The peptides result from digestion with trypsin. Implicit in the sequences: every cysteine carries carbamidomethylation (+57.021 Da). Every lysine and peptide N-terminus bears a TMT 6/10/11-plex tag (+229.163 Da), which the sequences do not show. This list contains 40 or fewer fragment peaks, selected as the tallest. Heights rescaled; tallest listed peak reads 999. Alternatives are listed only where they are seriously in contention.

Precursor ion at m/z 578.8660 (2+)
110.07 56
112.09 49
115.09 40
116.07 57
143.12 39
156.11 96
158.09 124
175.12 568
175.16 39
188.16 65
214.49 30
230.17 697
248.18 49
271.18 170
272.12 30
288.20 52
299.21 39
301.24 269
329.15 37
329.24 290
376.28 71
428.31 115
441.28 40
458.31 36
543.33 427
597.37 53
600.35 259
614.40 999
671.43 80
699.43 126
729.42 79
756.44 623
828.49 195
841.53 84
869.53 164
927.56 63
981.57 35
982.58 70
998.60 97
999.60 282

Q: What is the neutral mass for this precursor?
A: Taking the proton mass 1.00728 off the m/z and then multiplying by 2 gives 1155.717 Da.

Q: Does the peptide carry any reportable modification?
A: No.

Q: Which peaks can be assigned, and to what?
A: immonium R-NH3 (112.09), y1-NH3 (158.09), y1 (175.12), cleaved tag (230.17), y2-NH3 (271.18), VDG internal (272.12), y2 (288.20), a1 (301.24), DGVG internal (329.15), b1 (329.24), b2 (428.31), y4-NH3 (441.28), y4 (458.31), b3 (543.33), y6-NH3 (597.37), b4 (600.35), y6 (614.40), a5 (671.43), b5 (699.43), y7 (729.42), b6 (756.44), y8 (828.49), a7 (841.53), b7 (869.53)

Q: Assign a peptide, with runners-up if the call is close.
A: VVDGVGILR (confident, 99%)

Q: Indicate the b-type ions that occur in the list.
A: b1, b2, b3, b4, b5, b6 and b7.

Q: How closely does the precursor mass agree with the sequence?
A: The mass error is -0.3 ppm, as the calculated m/z is 578.8662.

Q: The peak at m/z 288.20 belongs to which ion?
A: It is y2 at m/z 288.20: the last 2 residues (LR), charge 1+.